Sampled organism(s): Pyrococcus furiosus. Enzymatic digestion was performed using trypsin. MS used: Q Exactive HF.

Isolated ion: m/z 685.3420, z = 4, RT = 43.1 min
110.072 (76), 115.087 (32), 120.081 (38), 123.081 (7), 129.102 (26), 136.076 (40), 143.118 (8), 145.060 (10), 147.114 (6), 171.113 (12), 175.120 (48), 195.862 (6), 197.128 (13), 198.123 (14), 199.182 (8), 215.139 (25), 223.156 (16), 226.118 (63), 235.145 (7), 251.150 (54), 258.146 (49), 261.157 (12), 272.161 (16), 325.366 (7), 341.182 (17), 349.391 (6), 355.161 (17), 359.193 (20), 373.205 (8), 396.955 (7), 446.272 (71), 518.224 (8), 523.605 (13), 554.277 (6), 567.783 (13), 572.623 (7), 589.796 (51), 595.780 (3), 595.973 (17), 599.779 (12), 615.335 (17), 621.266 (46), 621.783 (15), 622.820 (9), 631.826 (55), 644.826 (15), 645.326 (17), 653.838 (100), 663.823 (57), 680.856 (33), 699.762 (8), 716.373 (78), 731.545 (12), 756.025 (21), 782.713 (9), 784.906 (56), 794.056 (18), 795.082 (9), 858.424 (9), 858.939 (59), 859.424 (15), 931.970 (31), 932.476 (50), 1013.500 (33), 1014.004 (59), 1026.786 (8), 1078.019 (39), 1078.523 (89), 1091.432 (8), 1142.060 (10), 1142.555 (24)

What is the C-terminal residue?
R, that is, arginine.

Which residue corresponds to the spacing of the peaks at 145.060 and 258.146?
With a residue mass of 113.084, leucine or isoleucine (L/I) matches the gap of 113.086.

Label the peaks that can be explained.
110.072 → immonium H
120.081 → immonium F
136.076 → immonium Y
145.060 → b2
175.120 → y1
258.146 → b3
272.161 → int GLT
341.182 → b4-H2O
355.161 → int PQE
359.193 → b4
446.272 → y4
518.224 → int PQEY
523.605 → y15^3+
572.623 → y16^3+
615.335 → y12^2+
680.856 → y13^2+
716.373 → y14^2+
784.906 → y15^2+
794.056 → y21^3+
931.970 → y17^2+
932.476 → y17^2+ isotope
1013.500 → y18^2+
1014.004 → y18^2+ isotope
1078.019 → y19^2+
1078.523 → y19^2+ isotope
1142.060 → y20^2+
1142.555 → y20^2+ isotope

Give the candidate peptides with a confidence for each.
SGLTPQEYFFHAMGGREGLVDTAVR
Chance of being right: 0.99

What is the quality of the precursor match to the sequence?
The theoretical m/z is 685.3393, which gives an error of +3.9 ppm.

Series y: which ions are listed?
y1, y4, y12, y13, y14, y15, y16, y17, y18, y19, y20 and y21.

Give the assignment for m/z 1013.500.
The signal at m/z 1013.500 corresponds to y18^2+, namely the last 18 residues (YFFHAMGGREGLVDTAVR), charge 2+.

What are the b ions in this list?
b2, b3 and b4.